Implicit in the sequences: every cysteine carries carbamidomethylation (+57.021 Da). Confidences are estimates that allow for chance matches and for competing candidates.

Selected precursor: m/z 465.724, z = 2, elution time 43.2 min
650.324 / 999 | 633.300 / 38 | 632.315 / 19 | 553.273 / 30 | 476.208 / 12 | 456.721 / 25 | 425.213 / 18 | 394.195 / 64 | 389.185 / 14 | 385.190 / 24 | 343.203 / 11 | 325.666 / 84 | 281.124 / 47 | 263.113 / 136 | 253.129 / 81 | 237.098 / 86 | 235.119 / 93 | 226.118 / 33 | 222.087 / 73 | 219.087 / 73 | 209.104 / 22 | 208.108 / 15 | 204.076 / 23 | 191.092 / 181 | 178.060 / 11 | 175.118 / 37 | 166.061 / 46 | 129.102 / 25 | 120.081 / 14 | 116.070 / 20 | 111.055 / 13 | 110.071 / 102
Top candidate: [Acetyl]-THPQYSR
Match probability: 0.99
Mods: acetylation on the N-terminus
Monoisotopic mass: 929.4355 Da
Cleavages seen: 5 of 6
Neutral mass: 929.433 Da
Stretches of unproven order: Y5-S6
Peak identities:
175.118 → y1
425.213 → y3
553.273 → y4
650.324 → y5
325.666 → y5²⁺
394.195 → y6²⁺
281.124 → b2
632.315 → y5-H2O
633.300 → y5-NH3
385.190 → y6-H2O²⁺
263.113 → b2-H2O
116.070 → a1
253.129 → a2
456.721 → parent-H2O²⁺
226.118 → internal PQ
235.119 → internal HP
110.071 → imm. H

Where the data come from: Organism(s): Homo sapiens. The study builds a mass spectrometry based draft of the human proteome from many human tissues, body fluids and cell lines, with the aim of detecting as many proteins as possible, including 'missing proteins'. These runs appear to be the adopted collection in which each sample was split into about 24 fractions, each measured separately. For digestion, trypsin was used. Fragmentation | HCD.